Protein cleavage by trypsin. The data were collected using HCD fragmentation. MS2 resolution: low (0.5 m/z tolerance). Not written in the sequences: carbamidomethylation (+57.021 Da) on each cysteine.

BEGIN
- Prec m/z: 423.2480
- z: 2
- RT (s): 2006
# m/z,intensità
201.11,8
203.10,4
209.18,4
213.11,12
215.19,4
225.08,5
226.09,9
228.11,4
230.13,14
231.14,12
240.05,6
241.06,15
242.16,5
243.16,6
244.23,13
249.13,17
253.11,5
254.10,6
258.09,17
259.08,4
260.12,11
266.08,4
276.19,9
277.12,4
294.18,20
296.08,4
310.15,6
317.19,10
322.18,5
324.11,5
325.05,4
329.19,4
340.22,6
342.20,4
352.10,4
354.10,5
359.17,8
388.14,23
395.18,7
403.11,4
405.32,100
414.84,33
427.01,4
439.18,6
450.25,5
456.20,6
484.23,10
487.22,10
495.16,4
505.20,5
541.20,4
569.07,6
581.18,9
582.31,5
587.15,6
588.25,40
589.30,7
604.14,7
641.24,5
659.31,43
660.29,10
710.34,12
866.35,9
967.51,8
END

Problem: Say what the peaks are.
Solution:
230.13 a2
240.05 b2-18
241.06 b2-17
243.16 y2-17
244.23 y5^2
258.09 b2
260.12 y2
317.19 y3
359.17 b3
388.14 y4
487.22 y5
588.25 y6
589.30 y6 iso1
641.24 y7-18
659.31 y7
660.29 y7 iso1

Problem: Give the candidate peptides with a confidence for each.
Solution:
1. WATVAGLK, probability 0.99

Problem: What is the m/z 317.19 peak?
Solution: The peak at m/z 317.19 belongs to y3, i.e. the last 3 residues (GLK), charge 1+.

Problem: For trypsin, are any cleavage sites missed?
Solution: It has none.

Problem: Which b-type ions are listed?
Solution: b2 and b3.